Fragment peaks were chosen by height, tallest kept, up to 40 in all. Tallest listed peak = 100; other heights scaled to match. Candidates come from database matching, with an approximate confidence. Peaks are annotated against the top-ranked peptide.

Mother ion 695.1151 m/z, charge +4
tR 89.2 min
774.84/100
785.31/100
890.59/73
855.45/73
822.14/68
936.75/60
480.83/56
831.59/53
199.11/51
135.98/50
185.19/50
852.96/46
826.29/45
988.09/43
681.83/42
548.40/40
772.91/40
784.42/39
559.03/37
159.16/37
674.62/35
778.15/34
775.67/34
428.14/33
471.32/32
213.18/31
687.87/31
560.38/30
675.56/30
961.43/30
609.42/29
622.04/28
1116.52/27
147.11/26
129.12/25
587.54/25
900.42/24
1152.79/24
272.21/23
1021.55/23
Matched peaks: 147.11 y1 +K | 560.38 y5 | 674.62 y6 +N | 900.42 y8 +LI | 681.83 y12(2+) | 774.84 y13(2+) +W | 831.59 y14(2+) +I | 687.87 y18(3+) | 1116.52 b11 | 559.03 b11(2+) | 129.12 y1-H2O | 159.16 immonium W
Peptide matches:
1. GGSERETTGIQIWSEVFLINKLDGK: 0.90
Modified residues: none
Molecular formula: C123H197N33O40
Share of listed intensity explained: 28%
Bond coverage: 8 of 24
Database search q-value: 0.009
From protein: Atlastin-1 (Atl1, Q8BH66)
Protein's organism: Mus musculus
Neutral mass: 2776.431 Da
Residues the ladder does not order: G1-T7, T8-Q11, S14-F17, K21-G24

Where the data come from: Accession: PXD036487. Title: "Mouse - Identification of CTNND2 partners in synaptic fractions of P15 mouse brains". The analysed material came from Mus musculus. Digestion enzyme: trypsin. The peptide ions were fragmented by HCD; the mass spectrometer was Orbitrap Fusion. Fragment m/z values are accurate only to about 0.5.